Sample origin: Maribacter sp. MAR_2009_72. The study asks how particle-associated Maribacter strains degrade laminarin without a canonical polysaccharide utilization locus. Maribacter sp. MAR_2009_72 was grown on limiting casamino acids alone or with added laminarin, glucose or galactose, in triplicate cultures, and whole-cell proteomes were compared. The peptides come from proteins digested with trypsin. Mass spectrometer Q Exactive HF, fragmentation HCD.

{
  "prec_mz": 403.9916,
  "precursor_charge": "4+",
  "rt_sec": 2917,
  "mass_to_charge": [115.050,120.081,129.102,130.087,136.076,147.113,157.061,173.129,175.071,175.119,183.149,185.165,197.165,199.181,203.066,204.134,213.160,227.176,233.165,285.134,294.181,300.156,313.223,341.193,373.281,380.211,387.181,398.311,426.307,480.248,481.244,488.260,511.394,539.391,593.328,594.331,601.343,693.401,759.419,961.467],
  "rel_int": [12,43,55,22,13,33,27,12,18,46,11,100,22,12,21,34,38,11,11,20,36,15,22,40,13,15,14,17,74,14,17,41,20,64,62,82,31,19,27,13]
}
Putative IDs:
1) KALILLSDGTIFHGK: 0.99
Modified residues: none
Calculated monoisotopic mass: 1611.9348 Da
Explained intensity: 54%
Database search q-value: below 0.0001
Observed mass: 1611.937 Da
Order not fixed by the main ion series: K1-L3, S7-D8, G9-T10
Fragment assignments:
m/z 426.307: b4
m/z 539.391: b5
m/z 129.102: y1-H2O
m/z 120.081: imm. F
m/z 488.260: y4
m/z 341.193: y3
m/z 204.134: y2
m/z 147.113: y1
m/z 601.343: y5
m/z 759.419: y7
m/z 313.223: b3
m/z 130.087: y1-NH3
m/z 203.066: internal SD
m/z 511.394: a5
m/z 285.134: internal FH
m/z 175.071: internal SD-CO
m/z 398.311: a4
m/z 481.244: y9²⁺
m/z 380.211: y7²⁺
m/z 961.467: y9
m/z 199.181: internal LI-CO
m/z 227.176: internal LI